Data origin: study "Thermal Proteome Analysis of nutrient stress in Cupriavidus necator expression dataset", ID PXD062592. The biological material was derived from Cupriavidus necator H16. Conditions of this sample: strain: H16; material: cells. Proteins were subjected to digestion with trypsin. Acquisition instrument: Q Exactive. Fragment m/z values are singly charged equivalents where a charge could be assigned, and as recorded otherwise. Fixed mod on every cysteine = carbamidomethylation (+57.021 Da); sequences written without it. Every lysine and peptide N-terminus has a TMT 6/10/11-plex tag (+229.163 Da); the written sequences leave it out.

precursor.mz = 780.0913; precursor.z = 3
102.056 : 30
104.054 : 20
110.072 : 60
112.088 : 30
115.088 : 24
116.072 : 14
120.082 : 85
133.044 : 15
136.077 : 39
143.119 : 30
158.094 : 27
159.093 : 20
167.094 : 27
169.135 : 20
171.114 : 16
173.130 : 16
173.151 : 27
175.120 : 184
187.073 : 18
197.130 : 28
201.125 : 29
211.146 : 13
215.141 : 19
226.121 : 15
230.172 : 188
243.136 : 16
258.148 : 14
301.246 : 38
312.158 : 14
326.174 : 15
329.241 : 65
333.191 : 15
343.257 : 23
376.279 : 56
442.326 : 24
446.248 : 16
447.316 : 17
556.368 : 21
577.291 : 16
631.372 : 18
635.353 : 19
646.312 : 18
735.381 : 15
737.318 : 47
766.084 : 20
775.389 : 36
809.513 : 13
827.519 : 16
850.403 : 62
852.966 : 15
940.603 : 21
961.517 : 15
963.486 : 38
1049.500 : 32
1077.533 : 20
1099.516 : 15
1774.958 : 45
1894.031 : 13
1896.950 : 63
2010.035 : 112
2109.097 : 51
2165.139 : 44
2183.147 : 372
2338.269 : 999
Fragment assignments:
175.120  y1
635.353  y5
963.486  y8
1077.533  y10
1896.950  y19
2010.035  y20
329.241  b1
442.326  b2
556.368  b4
827.519  b7
940.603  b8
1774.958  b17
158.094  y1-NH3
809.513  b7-H2O
301.246  a1
2338.269  precursor
102.056  imm E
112.088  imm R-NH3
120.082  imm F
230.172  cleaved tag
Putative peptide: VLGGLGTLVAEGGAQEAFLER plus a sodium ion in place of a proton (+21.982 Da), site not determined
Confidence: 90%
Alternative assignments: nothing close
Precursor neutral mass: 2337.252 Da